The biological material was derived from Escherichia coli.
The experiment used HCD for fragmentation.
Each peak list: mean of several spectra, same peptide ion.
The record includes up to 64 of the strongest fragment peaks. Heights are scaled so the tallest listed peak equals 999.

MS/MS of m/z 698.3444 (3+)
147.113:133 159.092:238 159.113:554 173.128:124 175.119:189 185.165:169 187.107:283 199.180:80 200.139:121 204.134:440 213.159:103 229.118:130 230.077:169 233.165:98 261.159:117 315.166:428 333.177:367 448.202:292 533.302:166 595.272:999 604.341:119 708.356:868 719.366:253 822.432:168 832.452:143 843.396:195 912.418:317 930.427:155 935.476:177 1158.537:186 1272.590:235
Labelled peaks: y5 = 595.272, y6 = 708.356, a2 = 159.113, y2 = 204.134, y3-H2O = 315.166, y3 = 333.177, b9-H2O = 912.418, y4 = 448.202, b2 = 187.107, b12 = 1272.590, b8 = 843.396, b11 = 1158.537, y8 = 935.476, DN internal = 230.077, b9 = 930.427, y1 = 147.113, LD internal = 229.118, IF internal = 261.159, IF-CO internal = 233.165
Potential peptides:
- SVVTHGDFSLDNLIFDEGK (secure, 99%)
PTMs: none; Intensity explained: 77%; Bond coverage: 11 of 18; Order not fixed by the main ion series: S1-V2, V3-F8, L10-D11